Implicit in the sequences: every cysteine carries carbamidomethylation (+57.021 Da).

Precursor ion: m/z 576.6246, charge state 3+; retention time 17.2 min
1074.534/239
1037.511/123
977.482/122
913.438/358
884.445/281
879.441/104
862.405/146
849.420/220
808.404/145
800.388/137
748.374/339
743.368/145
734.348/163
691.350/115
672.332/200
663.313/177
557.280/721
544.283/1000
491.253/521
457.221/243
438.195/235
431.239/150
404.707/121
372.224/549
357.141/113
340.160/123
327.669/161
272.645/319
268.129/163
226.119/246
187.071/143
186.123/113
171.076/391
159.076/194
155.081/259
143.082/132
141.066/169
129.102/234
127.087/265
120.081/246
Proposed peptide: GARGSAGPPGATGFP(+15.99)GAAGR
Probability correct: 90%
Formula: C72H114N26O24
Share of listed intensity explained: 59%
Cleavages seen: 9 of 19
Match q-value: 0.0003
Protein match: Collagen alpha-1(I) chain (COL1A1, P02452)
Observed mass: 1726.852 Da
Stretches of unproven order: G1-G7, G16-R20
Explained peaks:
* 120.081 = imm(F)
* 127.087 = GP-CO internal
* 141.066 = SA-H2O internal
* 143.082 = AA internal
* 155.081 = GP internal
* 159.076 = SA internal
* 171.076 = P(+15.99)G internal
* 226.119 = AGP internal
* 272.645 = y6^2+
* 327.669 = b8^2+
* 404.707 = b10^2+
* 431.239 = y5
* 544.283 = y6
* 557.280 = b7
* 691.350 = y7
* 748.374 = y8
* 808.404 = b10
* 849.420 = y9
* 879.441 = b11
* 977.482 = y11
* 1037.511 = b13
* 1074.534 = y12

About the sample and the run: The material is from Homo sapiens. The protease here was trypsin. The data come from Q Exactive.